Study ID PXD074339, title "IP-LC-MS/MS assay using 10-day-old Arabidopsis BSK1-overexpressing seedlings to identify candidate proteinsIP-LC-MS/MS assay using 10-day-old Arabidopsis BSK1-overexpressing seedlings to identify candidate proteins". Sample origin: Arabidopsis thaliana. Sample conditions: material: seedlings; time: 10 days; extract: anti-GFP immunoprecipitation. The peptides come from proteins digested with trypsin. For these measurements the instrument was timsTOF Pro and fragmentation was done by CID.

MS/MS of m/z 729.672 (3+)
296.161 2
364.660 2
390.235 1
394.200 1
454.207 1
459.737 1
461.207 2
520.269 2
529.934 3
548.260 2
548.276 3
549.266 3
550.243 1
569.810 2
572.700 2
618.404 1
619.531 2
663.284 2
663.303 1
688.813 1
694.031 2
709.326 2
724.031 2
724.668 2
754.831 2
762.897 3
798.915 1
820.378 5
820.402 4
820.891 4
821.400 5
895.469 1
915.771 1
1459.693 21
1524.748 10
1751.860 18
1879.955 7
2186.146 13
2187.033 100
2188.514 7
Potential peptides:
#1 C[Pyro-carbamidomethyl]YKLDGVDDTEEYLATRR, probability 35%
Matched peaks:
  390.235 y6++
  548.260 b4
  569.810 y9++
  663.284 b5
  820.378 y14++
  1524.748 y13
  2187.033 precursor